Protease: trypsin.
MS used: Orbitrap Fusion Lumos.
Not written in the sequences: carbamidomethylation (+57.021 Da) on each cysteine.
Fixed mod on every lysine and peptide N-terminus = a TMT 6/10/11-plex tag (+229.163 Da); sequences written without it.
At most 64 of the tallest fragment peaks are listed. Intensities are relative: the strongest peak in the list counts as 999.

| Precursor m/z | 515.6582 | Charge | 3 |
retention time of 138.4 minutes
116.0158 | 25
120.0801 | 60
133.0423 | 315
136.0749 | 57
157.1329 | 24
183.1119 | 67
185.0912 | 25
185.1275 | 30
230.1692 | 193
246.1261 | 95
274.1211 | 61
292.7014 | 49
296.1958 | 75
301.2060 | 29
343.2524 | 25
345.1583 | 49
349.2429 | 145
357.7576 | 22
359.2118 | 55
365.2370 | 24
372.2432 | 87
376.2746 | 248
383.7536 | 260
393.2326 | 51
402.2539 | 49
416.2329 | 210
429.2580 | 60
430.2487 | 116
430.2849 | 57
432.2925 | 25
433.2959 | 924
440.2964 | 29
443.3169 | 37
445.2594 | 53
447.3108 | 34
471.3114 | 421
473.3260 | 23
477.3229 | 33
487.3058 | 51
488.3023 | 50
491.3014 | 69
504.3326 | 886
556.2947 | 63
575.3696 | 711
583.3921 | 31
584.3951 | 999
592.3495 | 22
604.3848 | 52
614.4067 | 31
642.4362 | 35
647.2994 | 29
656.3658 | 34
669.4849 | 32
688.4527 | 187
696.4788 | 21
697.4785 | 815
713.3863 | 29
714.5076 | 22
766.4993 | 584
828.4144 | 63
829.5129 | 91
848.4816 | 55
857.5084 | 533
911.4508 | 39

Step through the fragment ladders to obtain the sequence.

A precursor at m/z 515.6582 with charge 3+ means a neutral mass of 1543.953 Da.

Reading the y ions from the C-terminus, with water plus a proton (19.018) as the start:
y1 376.2746: +357.2568 = K(+229.16)
y2 433.2959: +57.0213 = G
y3 504.3326: +71.0367 = A
y4 575.3696: +71.0370 = A
y5 688.4527: +113.0831 = L/I
y6 848.4816: +160.0289 = C(+57.02)
From the last y ion to the intact peptide (MH+): 696.48 = an open gap

b series, N-terminal end first, starting from the mass of a proton (1.007):
b1 301.2060: +300.1987 = A with the terminal +229.16
b2 372.2432: +71.0372 = A
b3 471.3114: +99.0682 = V
b4 584.3951: +113.0837 = L/I
b5 697.4785: +113.0834 = L/I
b6 857.5084: +160.0299 = C(+57.02)

The matched sequence, AAVLLCLAAGK, has a theoretical mass of 1543.953 Da. The masses do not tell L from I, so that choice is not read from the ladders.

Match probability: 99%
Labelled peaks: 133.04: imm(C(cam)), 157.13: int(LA-CO), 185.13: int(LA), 230.17: intact tag, 246.13: int(LC-CO), 274.12: int(LC), 301.21: b1+, 345.16: int(CLA), 372.24: b2+, 376.27: y1+, 416.23: y6-NH3++, 433.30: y2+, 443.32: a3+, 471.31: b3+, 487.31: y3-NH3+, 504.33: y3+, 575.37: y4+, 584.40: b4+, 669.48: a5+, 688.45: y5+, 697.48: b5+, 829.51: a6+, 848.48: y6+, 857.51: b6+